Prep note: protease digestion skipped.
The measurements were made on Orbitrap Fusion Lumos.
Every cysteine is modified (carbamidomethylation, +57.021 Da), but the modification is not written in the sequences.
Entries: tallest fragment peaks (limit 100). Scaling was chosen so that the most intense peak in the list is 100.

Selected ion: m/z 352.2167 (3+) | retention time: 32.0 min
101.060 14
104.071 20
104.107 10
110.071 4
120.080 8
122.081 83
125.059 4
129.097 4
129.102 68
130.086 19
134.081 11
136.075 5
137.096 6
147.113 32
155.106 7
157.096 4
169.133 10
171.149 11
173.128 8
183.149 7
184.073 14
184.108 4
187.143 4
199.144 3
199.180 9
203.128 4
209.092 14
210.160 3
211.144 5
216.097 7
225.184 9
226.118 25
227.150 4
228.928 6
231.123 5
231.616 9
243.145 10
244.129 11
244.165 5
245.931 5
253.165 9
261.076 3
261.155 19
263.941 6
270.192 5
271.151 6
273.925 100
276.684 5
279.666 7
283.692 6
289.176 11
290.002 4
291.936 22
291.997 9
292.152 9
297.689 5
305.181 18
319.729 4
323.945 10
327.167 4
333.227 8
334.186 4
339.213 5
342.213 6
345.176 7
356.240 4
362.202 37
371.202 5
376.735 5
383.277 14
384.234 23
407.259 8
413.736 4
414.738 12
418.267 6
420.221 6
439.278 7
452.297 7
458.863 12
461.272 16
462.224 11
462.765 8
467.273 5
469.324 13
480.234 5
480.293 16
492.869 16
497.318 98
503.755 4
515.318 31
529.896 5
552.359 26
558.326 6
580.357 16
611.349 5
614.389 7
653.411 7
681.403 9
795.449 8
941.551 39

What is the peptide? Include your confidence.
- ILRNPVTNK | 99%

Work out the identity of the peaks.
{"129.10": "y1-H2O", "130.09": "y1-NH3", "147.11": "y1", "199.18": "a2", "243.15": "y2-H2O", "244.13": "y2-NH3", "261.16": "y2", "271.15": "y5-NH3 2+", "279.67": "y5 2+", "289.18": "b5-NH3 2+", "297.69": "b5 2+", "345.18": "y3-NH3", "362.20": "y3", "383.28": "b3", "384.23": "int(LRN)", "414.74": "y7 2+", "461.27": "y4", "462.77": "y8-NH3 2+", "467.27": "int(RNPV)", "469.32": "a4", "480.29": "b4-NH3", "497.32": "b4", "558.33": "y5", "941.55": "y8"}
Probably mixed in: VVNKVPLTGK (3+, m/z 352.23): b2 199.14, y3 305.18, y4 418.27, y5 515.32, y6 614.39